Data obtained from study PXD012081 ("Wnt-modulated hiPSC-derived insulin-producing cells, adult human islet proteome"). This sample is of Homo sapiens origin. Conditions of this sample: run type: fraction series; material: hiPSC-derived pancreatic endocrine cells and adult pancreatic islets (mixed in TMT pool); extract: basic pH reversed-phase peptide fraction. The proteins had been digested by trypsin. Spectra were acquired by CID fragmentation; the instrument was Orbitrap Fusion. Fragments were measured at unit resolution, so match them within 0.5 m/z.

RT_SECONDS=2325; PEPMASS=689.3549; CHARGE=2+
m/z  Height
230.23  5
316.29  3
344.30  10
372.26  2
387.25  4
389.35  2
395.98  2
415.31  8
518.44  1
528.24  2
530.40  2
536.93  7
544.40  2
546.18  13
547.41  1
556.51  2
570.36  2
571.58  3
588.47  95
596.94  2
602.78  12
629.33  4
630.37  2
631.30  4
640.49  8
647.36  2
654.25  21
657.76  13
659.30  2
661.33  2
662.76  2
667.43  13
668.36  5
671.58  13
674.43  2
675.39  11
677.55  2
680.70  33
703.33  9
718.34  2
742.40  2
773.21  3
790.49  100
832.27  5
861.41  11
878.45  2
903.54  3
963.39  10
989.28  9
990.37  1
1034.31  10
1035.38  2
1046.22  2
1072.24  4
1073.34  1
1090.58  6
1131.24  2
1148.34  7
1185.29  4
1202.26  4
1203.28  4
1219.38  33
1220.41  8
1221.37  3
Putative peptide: (+229.16)-NAMEDAQTLR
Estimated confidence: 99%
Mods: a TMT 6/10/11-plex tag on the N-terminus
Chemical formula: C53[13C]4H97N16[15N]O20S
Precursor mass error: +2.3 ppm
Backbone bonds with an ion: 8 of 9
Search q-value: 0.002
Source protein: Annexin A4 (ANXA4, P09525)
Protein positions: 15-24
Species: Homo sapiens
Termini: one end was not made by the enzyme
Order not fixed by the main ion series: L9-R10
Fragment ions: 588.47 y5, 703.33 y6, 832.27 y7, 963.39 y8, 1034.31 y9, 344.30 b1, 415.31 b2, 546.18 b3, 675.39 b4, 790.49 b5, 861.41 b6, 989.28 b7, 1090.58 b8, 372.26 y3-NH3, 570.36 y5-H2O, 528.24 b3-H2O, 773.21 b5-NH3, 316.29 a1, 387.25 a2, 647.36 a4, 680.70 prec-H2O(2+), 990.37 b7 iso1, 1035.38 y9 iso1